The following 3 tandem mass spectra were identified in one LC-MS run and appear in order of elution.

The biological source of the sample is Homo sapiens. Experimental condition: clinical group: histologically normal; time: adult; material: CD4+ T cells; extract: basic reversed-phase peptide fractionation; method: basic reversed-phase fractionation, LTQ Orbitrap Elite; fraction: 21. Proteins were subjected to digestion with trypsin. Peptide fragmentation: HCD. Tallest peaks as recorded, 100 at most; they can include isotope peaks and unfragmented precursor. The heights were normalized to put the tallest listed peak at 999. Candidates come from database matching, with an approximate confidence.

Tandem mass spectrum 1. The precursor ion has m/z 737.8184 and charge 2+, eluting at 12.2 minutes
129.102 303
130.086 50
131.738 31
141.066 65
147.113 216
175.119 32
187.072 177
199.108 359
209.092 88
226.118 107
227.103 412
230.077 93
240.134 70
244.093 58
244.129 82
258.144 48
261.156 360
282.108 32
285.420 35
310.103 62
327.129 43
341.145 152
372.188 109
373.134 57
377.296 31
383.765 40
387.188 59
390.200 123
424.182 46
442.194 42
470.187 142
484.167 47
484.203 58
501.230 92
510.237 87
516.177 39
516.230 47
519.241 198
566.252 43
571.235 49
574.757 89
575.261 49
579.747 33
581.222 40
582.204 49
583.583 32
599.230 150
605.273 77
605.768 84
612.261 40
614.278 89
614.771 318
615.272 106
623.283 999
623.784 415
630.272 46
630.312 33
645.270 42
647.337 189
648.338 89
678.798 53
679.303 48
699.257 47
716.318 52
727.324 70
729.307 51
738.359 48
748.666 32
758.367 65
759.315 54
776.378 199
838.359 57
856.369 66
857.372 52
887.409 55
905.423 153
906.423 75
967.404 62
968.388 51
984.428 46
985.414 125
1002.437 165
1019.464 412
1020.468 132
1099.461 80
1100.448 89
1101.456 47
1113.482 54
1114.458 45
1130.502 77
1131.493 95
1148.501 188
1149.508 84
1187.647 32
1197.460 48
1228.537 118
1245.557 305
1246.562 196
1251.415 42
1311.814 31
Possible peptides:
1. [+43.0058]-GEPENEEKEENK 99%
Precursor error: +0.2 ppm
Share of listed intensity explained: 77%
Measured neutral mass: 1473.622 Da
Peaks accounted for: 129.102 y1-H2O; 130.086 y1-NH3; 147.113 y1; 199.108 internal EP-CO; 209.092 internal EP-H2O; 227.103 internal EP; 230.077 b2; 240.134 internal EK-H2O; 244.093 internal EN; 244.129 y2-NH3; 258.144 internal EK; 261.156 y2; 327.129 b3; 341.145 internal PEN; 372.188 y3-H2O; 373.134 internal ENE; 387.188 internal EEK; 390.200 y3; 470.187 b8-NH3^2; 501.230 y4-H2O; 510.237 y8^2; 516.230 internal EEKE; 519.241 y4; 574.757 y9^2; 575.261 y9^2 iso1; 599.230 b10-NH3^2; 614.278 y10-H2O^2; 614.771 y10-NH3^2; 615.272 y10-NH3^2 iso1; 623.283 y10^2; 623.784 y10^2 iso1; 630.312 y5-NH3; 647.337 y5; 648.338 y5 iso1; 678.798 y11-H2O^2; 679.303 y11-H2O^2 iso1; 699.257 b6; 727.324 internal PENEEK; 729.307 parent-NH3^2; 758.367 y6-H2O; 776.378 y6; 887.409 y7-H2O; 905.423 y7; 906.423 y7 iso1; 1002.437 y8-NH3; 1019.464 y8; 1020.468 y8 iso1; 1130.502 y9-H2O; 1148.501 y9; 1149.508 y9 iso1; 1197.460 b10-NH3; 1228.537 y10-NH3; 1245.557 y10; 1246.562 y10 iso1

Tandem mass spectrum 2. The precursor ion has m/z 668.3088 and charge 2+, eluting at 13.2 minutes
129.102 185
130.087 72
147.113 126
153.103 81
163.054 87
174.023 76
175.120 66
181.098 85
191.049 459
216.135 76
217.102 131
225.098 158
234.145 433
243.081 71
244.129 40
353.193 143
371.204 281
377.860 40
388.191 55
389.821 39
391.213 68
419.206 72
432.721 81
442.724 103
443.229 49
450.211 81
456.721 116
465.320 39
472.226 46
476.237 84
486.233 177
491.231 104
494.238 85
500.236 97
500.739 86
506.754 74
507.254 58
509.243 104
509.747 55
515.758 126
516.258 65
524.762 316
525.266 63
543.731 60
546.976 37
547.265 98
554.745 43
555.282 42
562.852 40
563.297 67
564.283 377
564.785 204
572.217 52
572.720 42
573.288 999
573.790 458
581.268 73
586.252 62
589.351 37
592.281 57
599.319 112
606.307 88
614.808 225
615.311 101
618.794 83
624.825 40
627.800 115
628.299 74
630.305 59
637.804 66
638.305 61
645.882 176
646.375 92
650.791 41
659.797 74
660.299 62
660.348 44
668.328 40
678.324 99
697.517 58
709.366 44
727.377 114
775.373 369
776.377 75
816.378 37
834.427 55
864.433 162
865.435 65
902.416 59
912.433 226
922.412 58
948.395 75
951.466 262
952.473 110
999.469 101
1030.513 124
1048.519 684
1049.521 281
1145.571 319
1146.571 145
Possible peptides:
1. [+43.0058]-M[+15.9949]PPSHQLDHSK 99%
Precursor error: -0.5 ppm
Share of listed intensity explained: 65%
Measured neutral mass: 1334.603 Da
Peaks accounted for: 129.102 y1-H2O; 130.087 y1-NH3; 147.113 y1; 163.054 a1; 191.049 b1; 216.135 y2-H2O; 225.098 internal SH; 234.145 y2; 353.193 y3-H2O; 371.204 y3; 419.206 internal PPSH; 432.721 y7^2; 450.211 internal PSHQ; 476.237 y8^2; 486.233 y4; 494.238 internal HQLD; 515.758 y9-H2O^2; 516.258 y9-H2O^2 iso1; 524.762 y9^2; 525.266 y9^2 iso1; 547.265 internal PPSHQ; 563.297 internal PSHQL; 564.283 y10-H2O^2; 564.785 y10-H2O^2 iso1; 573.288 y10^2; 573.790 y10^2 iso1; 586.252 b10-H2O^2; 599.319 y5; 659.797 parent-NH3^2; 660.299 parent-NH3^2 iso1; 660.348 internal PPSHQL; 678.324 internal PSHQLD; 709.366 y6-H2O; 727.377 y6; 864.433 y7; 865.435 y7 iso1; 948.395 b8-NH3; 951.466 y8; 952.473 y8 iso1; 1030.513 y9-H2O; 1048.519 y9; 1049.521 y9 iso1; 1145.571 y10; 1146.571 y10 iso1

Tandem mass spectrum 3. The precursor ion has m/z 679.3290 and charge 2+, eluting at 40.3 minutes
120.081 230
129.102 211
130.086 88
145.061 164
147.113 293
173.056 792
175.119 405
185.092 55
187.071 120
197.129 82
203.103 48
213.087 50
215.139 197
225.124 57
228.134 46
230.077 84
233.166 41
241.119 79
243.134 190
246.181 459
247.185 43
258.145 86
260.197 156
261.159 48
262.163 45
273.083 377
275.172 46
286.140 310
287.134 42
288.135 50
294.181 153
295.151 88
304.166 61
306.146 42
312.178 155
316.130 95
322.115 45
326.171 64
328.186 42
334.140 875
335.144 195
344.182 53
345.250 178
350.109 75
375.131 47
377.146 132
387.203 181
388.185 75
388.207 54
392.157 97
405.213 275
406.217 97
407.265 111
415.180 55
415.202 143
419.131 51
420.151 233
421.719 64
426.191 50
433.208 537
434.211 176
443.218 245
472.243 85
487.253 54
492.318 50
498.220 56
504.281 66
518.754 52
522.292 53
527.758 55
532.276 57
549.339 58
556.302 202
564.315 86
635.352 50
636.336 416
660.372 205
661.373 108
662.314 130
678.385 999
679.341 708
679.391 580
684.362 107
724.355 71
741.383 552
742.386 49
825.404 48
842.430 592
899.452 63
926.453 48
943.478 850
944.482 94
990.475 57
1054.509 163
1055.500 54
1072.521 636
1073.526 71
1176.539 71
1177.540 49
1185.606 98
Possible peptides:
1. [+43.0058]-EIETTGQIMHR 99%
Precursor error: -1.6 ppm
Share of listed intensity explained: 40%
Measured neutral mass: 1356.643 Da
Peaks accounted for: 145.061 a1; 173.056 b1; 175.119 y1; 185.092 internal TT-H2O; 203.103 internal TT; 215.139 internal IE-CO; 225.124 internal IE-H2O; 243.134 internal IE; 258.145 a2; 286.140 b2; 287.134 internal TGQ; 295.151 y2-NH3; 312.178 y2; 326.171 internal IET-H2O; 344.182 internal IET; 388.185 internal TTGQ; 415.180 b3; 421.719 y7^2; 426.191 y3-NH3; 443.218 y3; 472.243 y8^2; 498.220 b4-H2O; 527.758 y9-H2O^2; 556.302 y4; 684.362 y5; 724.355 y6-NH3; 741.383 y6; 742.386 y6 iso1; 825.404 y7-NH3; 842.430 y7; 926.453 y8-NH3; 943.478 y8; 944.482 y8 iso1; 1054.509 y9-H2O; 1072.521 y9; 1073.526 y9 iso1; 1185.606 y10